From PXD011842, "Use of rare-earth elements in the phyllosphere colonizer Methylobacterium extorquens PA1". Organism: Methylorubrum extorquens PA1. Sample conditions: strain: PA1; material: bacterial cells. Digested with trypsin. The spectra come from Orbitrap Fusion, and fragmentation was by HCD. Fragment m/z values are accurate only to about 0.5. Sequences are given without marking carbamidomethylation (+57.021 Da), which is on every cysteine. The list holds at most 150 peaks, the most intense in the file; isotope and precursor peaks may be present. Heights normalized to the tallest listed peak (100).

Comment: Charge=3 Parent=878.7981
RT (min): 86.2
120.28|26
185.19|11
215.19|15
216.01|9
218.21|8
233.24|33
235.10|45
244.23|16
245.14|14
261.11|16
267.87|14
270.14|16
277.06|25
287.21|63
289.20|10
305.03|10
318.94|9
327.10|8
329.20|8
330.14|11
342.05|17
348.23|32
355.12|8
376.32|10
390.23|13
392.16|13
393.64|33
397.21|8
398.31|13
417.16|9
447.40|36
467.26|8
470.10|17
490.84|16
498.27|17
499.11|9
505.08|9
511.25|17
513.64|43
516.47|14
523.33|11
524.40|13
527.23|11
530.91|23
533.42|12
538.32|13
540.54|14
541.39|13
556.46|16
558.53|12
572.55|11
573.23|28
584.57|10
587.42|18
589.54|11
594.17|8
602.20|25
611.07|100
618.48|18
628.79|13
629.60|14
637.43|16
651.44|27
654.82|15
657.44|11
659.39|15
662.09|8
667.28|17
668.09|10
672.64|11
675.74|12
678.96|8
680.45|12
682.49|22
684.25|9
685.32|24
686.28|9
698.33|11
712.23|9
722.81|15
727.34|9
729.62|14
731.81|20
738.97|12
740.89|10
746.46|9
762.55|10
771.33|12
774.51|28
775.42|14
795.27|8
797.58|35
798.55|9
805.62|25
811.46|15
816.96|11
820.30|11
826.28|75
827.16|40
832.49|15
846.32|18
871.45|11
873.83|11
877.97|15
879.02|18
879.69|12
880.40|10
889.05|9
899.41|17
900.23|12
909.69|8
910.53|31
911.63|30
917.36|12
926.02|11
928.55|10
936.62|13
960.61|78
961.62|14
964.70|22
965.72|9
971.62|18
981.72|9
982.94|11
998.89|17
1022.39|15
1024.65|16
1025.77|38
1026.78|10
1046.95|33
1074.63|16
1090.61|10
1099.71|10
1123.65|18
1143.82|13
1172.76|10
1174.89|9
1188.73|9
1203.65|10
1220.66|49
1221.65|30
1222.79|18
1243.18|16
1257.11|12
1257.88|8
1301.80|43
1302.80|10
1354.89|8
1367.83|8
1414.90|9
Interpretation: LRQSAQLLDFEIPYSVDQIEAAK
Estimated confidence: 0.99
Other candidates: -
Modified residues: none | Molecular formula: C118H188N30O38 | Theoretical neutral mass: 2633.3701 Da | Matched intensity: 27% | Bonds covered: 13 of 22 | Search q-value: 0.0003 | Source protein: Branched-chain-amino-acid aminotransferase (ilvE, A0A1P8QTZ3) | Protein positions: 61-83 | Species: Methylorubrum extorquens | Measured neutral mass: 2633.372 Da | Order taken from the database: L1-Q3, S4-A5, Q6-L7, L8-D9, S15-V16, Q18-E20, A22-K23
Interpreted peaks:
611.07 y(11)++
960.61 y(9)
1220.66 y(11)
1301.80 b(11)
513.64 b(9)++
1025.77 b(9)
797.58 b(7)
910.53 b(8) or y(16)-H2O++
1221.65 y(11) iso1
774.51 y(7)
651.44 b(11)++
120.28 imm F
805.62 y(14)++
1123.65 y(10)
556.46 b(5)
659.39 y(6)
775.42 y(7) iso1
961.62 y(9) iso1
398.31 b(3)
289.20 y(3)
1302.80 b(11) iso1
1172.76 b(10)
1026.78 b(9) iso1
1414.90 b(12)
798.55 b(7) iso1
218.21 y(2)